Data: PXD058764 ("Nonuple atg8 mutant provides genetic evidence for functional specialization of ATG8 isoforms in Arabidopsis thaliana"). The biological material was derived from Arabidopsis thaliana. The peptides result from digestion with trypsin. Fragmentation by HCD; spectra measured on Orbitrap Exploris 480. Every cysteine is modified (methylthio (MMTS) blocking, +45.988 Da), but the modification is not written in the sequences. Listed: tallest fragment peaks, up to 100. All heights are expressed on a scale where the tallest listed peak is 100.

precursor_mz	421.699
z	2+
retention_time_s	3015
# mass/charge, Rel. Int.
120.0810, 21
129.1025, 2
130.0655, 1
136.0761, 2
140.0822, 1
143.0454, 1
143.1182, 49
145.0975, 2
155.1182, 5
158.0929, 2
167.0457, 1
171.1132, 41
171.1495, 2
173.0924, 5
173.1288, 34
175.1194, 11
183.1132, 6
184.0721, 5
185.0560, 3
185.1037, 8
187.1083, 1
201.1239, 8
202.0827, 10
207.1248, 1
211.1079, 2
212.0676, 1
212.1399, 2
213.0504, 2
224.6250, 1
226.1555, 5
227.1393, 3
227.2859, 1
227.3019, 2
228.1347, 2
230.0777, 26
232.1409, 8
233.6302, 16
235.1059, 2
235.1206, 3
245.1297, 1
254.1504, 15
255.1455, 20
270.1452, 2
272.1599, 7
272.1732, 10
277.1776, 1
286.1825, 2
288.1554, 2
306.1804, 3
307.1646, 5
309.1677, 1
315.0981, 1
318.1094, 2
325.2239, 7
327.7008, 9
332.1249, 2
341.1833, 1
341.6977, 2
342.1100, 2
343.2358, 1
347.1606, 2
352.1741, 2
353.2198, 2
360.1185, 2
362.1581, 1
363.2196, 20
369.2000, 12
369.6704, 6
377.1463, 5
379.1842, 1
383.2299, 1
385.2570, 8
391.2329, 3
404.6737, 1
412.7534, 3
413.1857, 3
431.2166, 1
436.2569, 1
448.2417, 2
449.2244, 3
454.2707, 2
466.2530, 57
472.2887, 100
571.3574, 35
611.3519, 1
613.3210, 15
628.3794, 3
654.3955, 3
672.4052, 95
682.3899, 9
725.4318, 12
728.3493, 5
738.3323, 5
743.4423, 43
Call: NDFPHGR - firm
Formula: C36H51N13O11
Backbone bonds with an ion: 6 of 6
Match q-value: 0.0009
Precursor neutral mass: 841.383 Da
Termini: one end was not made by the enzyme
Peak annotations:
466.2530: y4
230.0777: b2
120.0810: imm(F)
233.6302: y4^2+
613.3210: y5
369.2000: y3
175.1194: y1
202.0827: a2
232.1409: y2
307.1646: y5^2+
377.1463: b3
728.3493: y6
413.1857: p-NH3^2+
449.2244: y4-NH3
352.1741: y3-NH3
360.1185: b3-NH3
158.0929: y1-NH3
213.0504: b2-NH3
448.2417: y4-H2O
212.0676: b2-H2O